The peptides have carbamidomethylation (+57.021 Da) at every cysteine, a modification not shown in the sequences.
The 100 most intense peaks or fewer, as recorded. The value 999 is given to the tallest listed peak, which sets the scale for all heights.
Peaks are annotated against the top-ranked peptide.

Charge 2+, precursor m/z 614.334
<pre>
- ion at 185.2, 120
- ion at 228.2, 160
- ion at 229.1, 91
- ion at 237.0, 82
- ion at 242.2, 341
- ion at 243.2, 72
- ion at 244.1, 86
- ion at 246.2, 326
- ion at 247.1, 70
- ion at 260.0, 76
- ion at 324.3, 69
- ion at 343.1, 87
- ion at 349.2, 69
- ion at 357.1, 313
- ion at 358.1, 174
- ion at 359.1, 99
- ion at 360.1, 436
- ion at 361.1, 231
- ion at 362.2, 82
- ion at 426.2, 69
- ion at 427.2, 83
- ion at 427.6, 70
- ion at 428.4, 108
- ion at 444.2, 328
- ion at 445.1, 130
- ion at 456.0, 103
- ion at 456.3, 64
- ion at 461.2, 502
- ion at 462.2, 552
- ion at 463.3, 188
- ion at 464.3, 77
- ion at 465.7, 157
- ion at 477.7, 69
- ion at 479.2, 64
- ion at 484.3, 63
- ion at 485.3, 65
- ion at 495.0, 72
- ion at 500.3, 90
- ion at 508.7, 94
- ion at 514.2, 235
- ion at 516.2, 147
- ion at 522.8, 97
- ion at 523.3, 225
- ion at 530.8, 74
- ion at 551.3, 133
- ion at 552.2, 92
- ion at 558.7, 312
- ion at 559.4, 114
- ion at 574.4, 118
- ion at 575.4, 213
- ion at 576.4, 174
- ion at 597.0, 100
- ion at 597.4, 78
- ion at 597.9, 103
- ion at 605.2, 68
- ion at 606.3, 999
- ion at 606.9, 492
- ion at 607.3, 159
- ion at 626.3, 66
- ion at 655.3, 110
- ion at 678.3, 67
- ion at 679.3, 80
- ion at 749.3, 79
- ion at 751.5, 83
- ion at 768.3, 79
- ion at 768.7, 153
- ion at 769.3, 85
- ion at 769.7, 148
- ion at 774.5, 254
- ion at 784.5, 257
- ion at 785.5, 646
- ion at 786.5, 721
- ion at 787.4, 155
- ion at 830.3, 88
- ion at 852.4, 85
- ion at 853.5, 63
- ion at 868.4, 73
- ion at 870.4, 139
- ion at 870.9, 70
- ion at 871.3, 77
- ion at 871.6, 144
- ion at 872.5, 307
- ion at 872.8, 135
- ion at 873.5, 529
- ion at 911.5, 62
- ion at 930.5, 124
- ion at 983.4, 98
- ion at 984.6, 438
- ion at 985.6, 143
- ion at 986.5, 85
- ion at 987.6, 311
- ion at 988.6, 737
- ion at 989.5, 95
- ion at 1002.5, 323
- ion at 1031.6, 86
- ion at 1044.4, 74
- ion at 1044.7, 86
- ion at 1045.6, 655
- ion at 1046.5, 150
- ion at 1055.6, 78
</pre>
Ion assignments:
y3 360.1
y4 461.2
y5 574.4
y7 784.5
y9 986.5
b2 185.2
b3 242.2
b4 357.1
b5 444.2
b9 868.4
y3-NH3 343.1
b5-H2O 426.2
b8-H2O 749.3
a7 626.3
prec-NH3 2+ 606.3
b5 isotope 445.1
Top candidate: LAGDSPLLTGQR
Confidence in the match: 0.99
Calculated mass: 1226.6619 Da
Share of listed intensity explained: 22%
Backbone bonds with an ion: 7 of 11
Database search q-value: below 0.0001
Organism: Prymnesium parvum

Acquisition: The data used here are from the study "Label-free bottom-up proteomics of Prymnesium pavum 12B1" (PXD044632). Taxon: Prymnesium parvum. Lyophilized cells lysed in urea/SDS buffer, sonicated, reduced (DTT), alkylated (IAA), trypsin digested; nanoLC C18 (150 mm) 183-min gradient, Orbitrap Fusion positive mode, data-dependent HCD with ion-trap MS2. Sample conditions: strain: 12B1; material: lyophilized cell pellet; extract: tryptic peptides (urea/SDS lysate). Protease: trypsin. The instrument was Orbitrap Fusion, and the fragmentation method was CID. The fragment scans are low resolution (about ±0.5 m/z).